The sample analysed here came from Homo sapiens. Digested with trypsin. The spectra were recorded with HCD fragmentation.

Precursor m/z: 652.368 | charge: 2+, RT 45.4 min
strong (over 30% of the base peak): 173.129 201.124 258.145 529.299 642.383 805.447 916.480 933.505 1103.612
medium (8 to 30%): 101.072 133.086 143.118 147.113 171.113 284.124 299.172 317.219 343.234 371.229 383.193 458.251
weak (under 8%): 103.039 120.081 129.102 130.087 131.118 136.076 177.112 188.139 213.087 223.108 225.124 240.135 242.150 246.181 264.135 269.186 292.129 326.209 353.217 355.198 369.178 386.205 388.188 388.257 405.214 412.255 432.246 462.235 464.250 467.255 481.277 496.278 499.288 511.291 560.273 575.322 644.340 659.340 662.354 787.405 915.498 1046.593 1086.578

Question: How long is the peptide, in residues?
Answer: It contains 12 residues.

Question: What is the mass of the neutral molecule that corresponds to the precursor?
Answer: It comes to 1302.721 Da, via (m/z − 1.00728) × 2.

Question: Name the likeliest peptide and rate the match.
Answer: SLGLQYLPDAVK (very high, 99%)

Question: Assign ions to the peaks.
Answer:
immonium Q 101.072
y1-H2O 129.102
y1-NH3 130.087
immonium Y 136.076
LG-CO internal 143.118
y1 147.113
LG internal 171.113
a2 173.129
b2 201.124
PD internal 213.087
b3-H2O 240.135
LQ internal 242.150
y2 246.181
b3 258.145
QY-CO internal 264.135
PDA internal 284.124
QY internal 292.129
GLQ internal 299.172
y3 317.219
a4 343.234
b4-H2O 353.217
b4 371.229
PDAV internal 383.193
LQY internal 405.214
LGLQ internal 412.255
y4 432.246
y8-H2O^2 458.251
GLQY internal 462.235
y8^2 467.255
b5-H2O 481.277
b5 499.288
y5-H2O 511.291
y5 529.299
y6 642.383
b6-H2O 644.340
b6 662.354
y7 805.447
y8-H2O 915.498
y8-NH3 916.480
y8 933.505
y9 1046.593
y10-NH3 1086.578
y10 1103.612

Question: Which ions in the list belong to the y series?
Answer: y1, y2, y3, y4, y5, y6, y7, y8, y9 and y10.

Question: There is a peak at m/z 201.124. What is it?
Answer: The annotation at m/z 201.124 is b2, which stands for the first 2 residues (SL), charge 1+.